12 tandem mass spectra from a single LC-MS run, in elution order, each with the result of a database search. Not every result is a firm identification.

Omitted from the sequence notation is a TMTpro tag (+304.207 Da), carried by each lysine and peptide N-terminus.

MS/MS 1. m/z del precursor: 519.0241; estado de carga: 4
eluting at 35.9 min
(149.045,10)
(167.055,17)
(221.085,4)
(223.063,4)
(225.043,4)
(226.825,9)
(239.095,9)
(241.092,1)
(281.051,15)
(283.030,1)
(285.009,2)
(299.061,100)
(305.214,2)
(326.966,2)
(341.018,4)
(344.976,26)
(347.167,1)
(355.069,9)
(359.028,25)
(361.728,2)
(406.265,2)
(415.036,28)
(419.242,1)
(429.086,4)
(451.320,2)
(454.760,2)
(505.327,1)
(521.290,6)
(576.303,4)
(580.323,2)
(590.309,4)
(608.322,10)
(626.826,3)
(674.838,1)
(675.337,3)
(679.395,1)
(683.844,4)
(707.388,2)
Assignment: TDSVNTNEADRDK
Confidence: probable, 90%
Also possible: n/a
Error: +2.0 ppm
Interpreted peaks: 451.320 = y1; 361.728 = y3^2; 419.242 = y4^2; 454.760 = y5^2; 576.303 = y7^2; 626.826 = y8^2; 683.844 = y9^2; 406.265 = b1; 521.290 = b2; 608.322 = b3; 707.388 = b4; 674.838 = y9-H2O^2; 675.337 = y9-NH3^2; 590.309 = b3-H2O; 580.323 = a3; 679.395 = a4; 305.214 = whole tag

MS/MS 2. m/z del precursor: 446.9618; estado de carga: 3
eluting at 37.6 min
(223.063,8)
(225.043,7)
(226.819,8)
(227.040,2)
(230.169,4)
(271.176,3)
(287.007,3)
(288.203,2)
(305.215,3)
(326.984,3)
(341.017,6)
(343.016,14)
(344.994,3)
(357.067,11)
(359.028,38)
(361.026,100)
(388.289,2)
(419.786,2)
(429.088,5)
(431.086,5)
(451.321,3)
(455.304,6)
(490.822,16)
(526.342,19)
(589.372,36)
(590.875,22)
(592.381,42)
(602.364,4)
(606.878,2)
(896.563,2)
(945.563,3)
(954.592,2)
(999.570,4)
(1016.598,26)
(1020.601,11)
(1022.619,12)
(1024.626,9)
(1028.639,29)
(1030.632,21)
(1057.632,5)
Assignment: KTAAAIR
Confidence: probable, 90%
Also possible: n/a
Error: -0.3 ppm
Interpreted peaks: 288.203 = y2; 602.364 = y6; 419.786 = b2^2; 455.304 = b3^2; 490.822 = b4^2; 526.342 = b5^2; 271.176 = y2-NH3; 305.215 = whole tag

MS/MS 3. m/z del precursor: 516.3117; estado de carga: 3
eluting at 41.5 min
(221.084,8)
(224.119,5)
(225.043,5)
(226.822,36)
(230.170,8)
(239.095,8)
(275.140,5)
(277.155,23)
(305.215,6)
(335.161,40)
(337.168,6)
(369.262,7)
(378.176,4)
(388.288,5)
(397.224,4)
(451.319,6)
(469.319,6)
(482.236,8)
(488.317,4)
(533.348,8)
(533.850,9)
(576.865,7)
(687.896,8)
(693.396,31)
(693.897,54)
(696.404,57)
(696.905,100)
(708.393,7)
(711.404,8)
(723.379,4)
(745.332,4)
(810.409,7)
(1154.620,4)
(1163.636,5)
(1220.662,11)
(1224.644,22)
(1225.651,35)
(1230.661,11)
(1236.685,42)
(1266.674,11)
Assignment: KSLQSYGR
Confidence: probable, 90%
Also possible: n/a
Error: +0.5 ppm
Interpreted peaks: 482.236 = y4; 723.379 = y6; 810.409 = y7; 369.262 = b1^2; 469.319 = b3^2; 533.348 = b4^2; 576.865 = b5^2; 378.176 = y3-NH3; 305.215 = whole tag; 533.850 = b4^2 isotope

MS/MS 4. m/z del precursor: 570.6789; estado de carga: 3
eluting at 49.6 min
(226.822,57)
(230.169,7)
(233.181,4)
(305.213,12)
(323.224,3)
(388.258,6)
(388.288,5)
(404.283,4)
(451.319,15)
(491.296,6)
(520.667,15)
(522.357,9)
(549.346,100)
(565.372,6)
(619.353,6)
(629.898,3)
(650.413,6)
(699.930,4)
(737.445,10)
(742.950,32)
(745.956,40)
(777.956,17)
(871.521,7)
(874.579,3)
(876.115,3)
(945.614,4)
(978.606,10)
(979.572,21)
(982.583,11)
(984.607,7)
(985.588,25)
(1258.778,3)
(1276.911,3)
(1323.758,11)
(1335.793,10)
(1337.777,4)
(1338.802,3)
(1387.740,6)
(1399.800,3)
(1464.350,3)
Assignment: M(ox)EALAVPAKR
Confidence: probable, 90%
Also possible: n/a
Error: -0.4 ppm
Interpreted peaks: 388.258 = y4^2; 874.579 = y5; 945.614 = y6; 565.372 = y8^2; 1258.778 = y9; 629.898 = y9^2; 871.521 = b6-CH4SO; 549.346 = precursor-CH4SO^3; 305.213 = whole tag

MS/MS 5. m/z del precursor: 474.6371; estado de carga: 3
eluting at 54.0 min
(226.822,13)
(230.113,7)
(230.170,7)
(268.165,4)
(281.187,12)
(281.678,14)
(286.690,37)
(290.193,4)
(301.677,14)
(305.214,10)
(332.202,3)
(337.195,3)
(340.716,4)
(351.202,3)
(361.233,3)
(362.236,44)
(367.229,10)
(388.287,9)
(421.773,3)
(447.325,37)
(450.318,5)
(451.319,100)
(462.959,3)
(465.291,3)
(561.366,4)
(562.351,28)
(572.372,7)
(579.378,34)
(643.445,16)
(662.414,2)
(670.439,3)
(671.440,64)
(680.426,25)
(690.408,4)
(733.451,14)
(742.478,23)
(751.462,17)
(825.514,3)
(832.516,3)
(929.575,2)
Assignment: GIPVATQK
Confidence: secure, 99%
Also possible: n/a
Error: -0.3 ppm
Interpreted peaks: 451.319 = y1; 579.378 = y2; 290.193 = y2^2; 680.426 = y3; 340.716 = y3^2; 751.462 = y4; 362.236 = b1; 572.372 = b3; 671.440 = b4; 742.478 = b5; 561.366 = y2-H2O; 562.351 = y2-NH3; 281.678 = y2-NH3^2; 662.414 = y3-H2O; 332.202 = y3-NH3^2; 733.451 = y4-H2O; 367.229 = y4-H2O^2; 832.516 = y5-H2O; 929.575 = y6-H2O; 465.291 = y6-H2O^2; 825.514 = b6-H2O; 447.325 = a2; 643.445 = a4; 230.113 = int. TQ; 268.165 = int. PVA; 305.214 = whole tag

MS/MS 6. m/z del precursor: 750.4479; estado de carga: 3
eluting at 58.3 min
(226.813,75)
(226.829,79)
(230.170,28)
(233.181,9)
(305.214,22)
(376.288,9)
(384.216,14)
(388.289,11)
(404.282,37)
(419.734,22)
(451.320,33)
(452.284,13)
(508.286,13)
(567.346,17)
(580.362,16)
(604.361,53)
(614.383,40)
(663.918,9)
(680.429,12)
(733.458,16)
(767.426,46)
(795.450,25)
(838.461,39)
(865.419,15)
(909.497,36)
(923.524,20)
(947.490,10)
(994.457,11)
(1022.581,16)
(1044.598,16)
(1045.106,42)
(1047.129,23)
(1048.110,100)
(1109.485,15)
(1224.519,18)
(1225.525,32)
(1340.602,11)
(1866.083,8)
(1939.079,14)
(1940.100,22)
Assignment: VYIKDVQSQEK
Confidence: secure, 99%
Also possible: n/a
Error: -1.3 ppm
Interpreted peaks: 451.320 = y1; 580.362 = y2; 795.450 = y4; 1022.581 = y6; 404.282 = b1; 567.346 = b2; 680.429 = b3; 614.383 = b5^2; 663.918 = b6^2; 376.288 = a1; 305.214 = whole tag

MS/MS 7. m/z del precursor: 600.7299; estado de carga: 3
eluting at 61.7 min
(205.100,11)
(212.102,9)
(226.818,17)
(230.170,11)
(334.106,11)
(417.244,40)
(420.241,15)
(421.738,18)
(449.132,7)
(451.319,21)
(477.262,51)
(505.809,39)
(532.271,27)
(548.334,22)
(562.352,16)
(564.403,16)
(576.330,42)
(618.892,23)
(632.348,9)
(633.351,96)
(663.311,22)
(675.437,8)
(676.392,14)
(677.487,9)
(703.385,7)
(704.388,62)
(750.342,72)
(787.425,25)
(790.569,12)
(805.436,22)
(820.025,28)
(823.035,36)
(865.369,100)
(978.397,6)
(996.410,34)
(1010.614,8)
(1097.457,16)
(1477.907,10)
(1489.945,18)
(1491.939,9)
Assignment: SKADIIIK
Confidence: probable, 90%
Also possible: n/a
Error: -1.3 ppm
Interpreted peaks: 451.319 = y1; 564.403 = y2; 677.487 = y3; 790.569 = y4; 1010.614 = b4; 505.809 = b4^2; 562.352 = b5^2; 618.892 = b6^2; 675.437 = b7^2
Probable co-eluting peptide: DGVGATMDSMDLER, charge 3, m/z 600.95; its peaks: 417.244 = y3; 477.262 = b2; 532.271 = y4; 576.330 = b3; 633.351 = b4; 663.311 = y5; 704.388 = b5; 750.342 = y6; 805.436 = b6; 865.369 = y7; 996.410 = y8; 1097.457 = y9

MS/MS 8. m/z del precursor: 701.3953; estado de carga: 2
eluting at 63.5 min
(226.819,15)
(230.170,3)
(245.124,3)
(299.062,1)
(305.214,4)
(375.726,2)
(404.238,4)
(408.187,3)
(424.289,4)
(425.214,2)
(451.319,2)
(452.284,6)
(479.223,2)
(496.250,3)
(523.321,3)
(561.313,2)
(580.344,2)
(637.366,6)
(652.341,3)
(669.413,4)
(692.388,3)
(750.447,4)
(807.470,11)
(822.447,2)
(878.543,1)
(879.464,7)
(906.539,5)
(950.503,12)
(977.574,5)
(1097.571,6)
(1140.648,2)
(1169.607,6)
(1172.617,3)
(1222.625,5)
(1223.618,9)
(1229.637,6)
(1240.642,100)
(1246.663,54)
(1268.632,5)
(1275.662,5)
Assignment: FAGGIGVAYSR
Confidence: secure, 99%
Also possible: n/a
Error: +1.7 ppm
Interpreted peaks: 425.214 = y3; 496.250 = y4; 652.341 = y6; 822.447 = y8; 879.464 = y9; 950.503 = y10; 452.284 = b1; 523.321 = b2; 580.344 = b3; 637.366 = b4; 750.447 = b5; 807.470 = b6; 906.539 = b7; 977.574 = b8; 1140.648 = b9; 245.124 = y2-NH3; 408.187 = y3-NH3; 479.223 = y4-NH3; 424.289 = a1; 878.543 = a7; 692.388 = precursor-H2O^2; 305.214 = whole tag

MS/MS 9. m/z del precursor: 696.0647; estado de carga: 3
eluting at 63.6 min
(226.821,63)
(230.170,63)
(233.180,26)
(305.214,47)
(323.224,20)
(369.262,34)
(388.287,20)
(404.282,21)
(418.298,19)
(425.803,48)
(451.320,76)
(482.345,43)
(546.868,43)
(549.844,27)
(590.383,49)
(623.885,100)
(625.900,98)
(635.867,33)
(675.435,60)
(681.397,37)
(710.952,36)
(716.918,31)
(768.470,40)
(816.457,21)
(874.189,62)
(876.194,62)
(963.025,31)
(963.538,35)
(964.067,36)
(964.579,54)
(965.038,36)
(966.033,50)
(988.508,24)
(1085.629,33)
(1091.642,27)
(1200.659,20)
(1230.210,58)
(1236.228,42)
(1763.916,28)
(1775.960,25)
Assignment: VFKDGDAMYK
Confidence: probable, 90%
Also possible: n/a
Error: -1.3 ppm
Interpreted peaks: 451.320 = y1; 816.457 = y4; 988.508 = y6; 404.282 = b1; 549.844 = b4^2; 635.867 = b6^2; 305.214 = whole tag

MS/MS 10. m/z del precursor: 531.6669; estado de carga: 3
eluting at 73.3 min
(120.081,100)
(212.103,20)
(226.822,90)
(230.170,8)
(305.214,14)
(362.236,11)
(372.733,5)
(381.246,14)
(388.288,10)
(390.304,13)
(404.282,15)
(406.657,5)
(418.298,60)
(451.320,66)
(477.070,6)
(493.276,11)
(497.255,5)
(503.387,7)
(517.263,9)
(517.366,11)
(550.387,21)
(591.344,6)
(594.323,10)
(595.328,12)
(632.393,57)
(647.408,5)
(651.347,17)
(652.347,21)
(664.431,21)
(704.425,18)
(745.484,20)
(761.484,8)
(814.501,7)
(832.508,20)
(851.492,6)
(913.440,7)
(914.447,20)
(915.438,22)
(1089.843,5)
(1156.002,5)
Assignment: VLDLSPNVK
Confidence: secure, 99%
Also possible: n/a
Error: -0.4 ppm
Interpreted peaks: 451.320 = y1; 550.387 = y2; 664.431 = y3; 761.484 = y4; 381.246 = y4^2; 404.282 = b1; 517.366 = b2; 632.393 = b3; 745.484 = b4; 832.508 = b5; 647.408 = y3-NH3; 372.733 = y4-NH3^2; 814.501 = b5-H2O; 305.214 = whole tag

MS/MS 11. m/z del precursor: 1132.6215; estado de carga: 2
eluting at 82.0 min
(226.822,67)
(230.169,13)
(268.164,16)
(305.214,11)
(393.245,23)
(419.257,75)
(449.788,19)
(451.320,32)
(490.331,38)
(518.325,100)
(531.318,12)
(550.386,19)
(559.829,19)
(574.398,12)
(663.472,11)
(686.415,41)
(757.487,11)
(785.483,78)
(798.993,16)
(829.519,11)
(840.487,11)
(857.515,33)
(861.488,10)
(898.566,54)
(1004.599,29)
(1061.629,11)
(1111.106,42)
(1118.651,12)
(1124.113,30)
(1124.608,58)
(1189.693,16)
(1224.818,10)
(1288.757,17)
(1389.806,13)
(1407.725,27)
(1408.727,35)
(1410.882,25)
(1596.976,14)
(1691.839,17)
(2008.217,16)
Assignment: LRPGEPPTLEAATTFFGR
Confidence: uncertain, 60%
Also possible: anything else (uncertain, 40%)
Interpreted peaks: 1407.725 = y13; 574.398 = b2; 857.515 = b5; 840.487 = b5-NH3; 861.488 = b14-NH3^2; 829.519 = a5; 1124.113 = precursor-NH3^2; 305.214 = whole tag; 1124.608 = precursor-NH3^2 isotope; 1408.727 = y13 isotope

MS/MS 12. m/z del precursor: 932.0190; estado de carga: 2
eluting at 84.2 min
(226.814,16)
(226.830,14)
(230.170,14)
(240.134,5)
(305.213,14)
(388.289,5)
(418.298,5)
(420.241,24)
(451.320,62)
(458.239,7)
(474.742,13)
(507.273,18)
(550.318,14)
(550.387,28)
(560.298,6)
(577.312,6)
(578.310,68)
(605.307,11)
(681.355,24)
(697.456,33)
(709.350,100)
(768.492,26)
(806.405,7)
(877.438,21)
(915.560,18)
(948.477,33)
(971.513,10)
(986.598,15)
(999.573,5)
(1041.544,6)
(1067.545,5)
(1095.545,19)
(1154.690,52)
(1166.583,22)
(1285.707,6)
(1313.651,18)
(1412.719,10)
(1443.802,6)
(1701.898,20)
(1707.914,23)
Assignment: DSAMPAAFAFVK
Confidence: secure, 99%
Also possible: n/a
Error: -1.2 ppm
Interpreted peaks: 451.320 = y1; 550.387 = y2; 697.456 = y3; 768.492 = y4; 915.560 = y5; 986.598 = y6; 1154.690 = y8; 1443.802 = y11; 420.241 = b1; 507.273 = b2; 578.310 = b3; 709.350 = b4; 806.405 = b5; 877.438 = b6; 948.477 = b7; 1095.545 = b8; 1166.583 = b9; 1313.651 = b10; 1412.719 = b11; 560.298 = b3-H2O; 550.318 = a3; 681.355 = a4; 1067.545 = a8; 240.134 = int. PAA; 458.239 = int. PAAFA; 605.307 = int. PAAFAF; 305.213 = whole tag

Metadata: The sample was sourced from Bdellovibrio bacteriovorus HD100. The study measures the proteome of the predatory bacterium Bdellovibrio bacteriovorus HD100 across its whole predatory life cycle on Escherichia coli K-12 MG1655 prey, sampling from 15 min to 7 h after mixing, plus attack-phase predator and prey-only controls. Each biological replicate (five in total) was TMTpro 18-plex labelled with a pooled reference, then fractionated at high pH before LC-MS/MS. Conditions of this sample: strain: HD100 and K-12 MG1655; material: cell pellet; genotype: wild type; medium: Ca/HEPES buffer. Cleaved with trypsin. Spectra were acquired on Orbitrap Fusion Lumos.